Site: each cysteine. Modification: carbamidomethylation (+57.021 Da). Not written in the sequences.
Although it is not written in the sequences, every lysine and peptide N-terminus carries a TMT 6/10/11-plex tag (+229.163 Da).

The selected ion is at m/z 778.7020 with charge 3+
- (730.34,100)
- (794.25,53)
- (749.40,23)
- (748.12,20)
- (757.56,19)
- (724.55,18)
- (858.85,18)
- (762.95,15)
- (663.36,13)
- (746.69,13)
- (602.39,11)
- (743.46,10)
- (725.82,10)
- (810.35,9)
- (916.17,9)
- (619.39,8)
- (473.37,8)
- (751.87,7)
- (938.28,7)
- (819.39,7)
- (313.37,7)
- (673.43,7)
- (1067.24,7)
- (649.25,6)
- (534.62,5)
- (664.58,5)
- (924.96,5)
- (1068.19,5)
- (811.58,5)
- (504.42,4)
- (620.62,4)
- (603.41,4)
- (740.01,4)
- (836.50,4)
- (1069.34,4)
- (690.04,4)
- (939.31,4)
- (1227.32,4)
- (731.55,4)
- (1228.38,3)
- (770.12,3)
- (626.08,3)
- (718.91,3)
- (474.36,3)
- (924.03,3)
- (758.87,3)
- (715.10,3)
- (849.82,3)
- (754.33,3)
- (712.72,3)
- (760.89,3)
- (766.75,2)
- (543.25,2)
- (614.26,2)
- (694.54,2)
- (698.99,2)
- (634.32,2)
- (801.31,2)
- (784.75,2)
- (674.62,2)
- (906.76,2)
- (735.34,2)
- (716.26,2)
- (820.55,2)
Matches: {"YNGVFQECCQAEDKGA": "99%"}
Elemental formula: C93[13C]8H154N24[15N]2O33S2
Error: +0.8 ppm
Share of listed intensity explained: 60%
Bond coverage: 9 of 15
Specificity: one end was not made by the enzyme
Fragment assignments:
  730.34 y5-H2O
  794.25 b11 2+
  749.40 b10-H2O 2+
  748.12 y5
  858.85 b12 2+
  762.95 y11 2+
  663.36 b4
  602.39 y4-NH3
  810.35 b5
  916.17 b13 2+
  619.39 y4
  938.28 b6
  819.39 y6
  504.42 y3
  603.41 y4-NH3 M+1
  836.50 y12 2+
  939.31 b6 M+1
  614.26 b8 2+
  634.32 y9 2+
  801.31 y6-H2O
  820.55 y6 M+1

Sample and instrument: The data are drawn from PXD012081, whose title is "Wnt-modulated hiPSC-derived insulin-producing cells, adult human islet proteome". Organism of origin: Homo sapiens. Cleaved with trypsin. Recorded with CID fragmentation (instrument: Orbitrap Fusion). Fragment masses are of low resolution, good to about 0.5 m/z.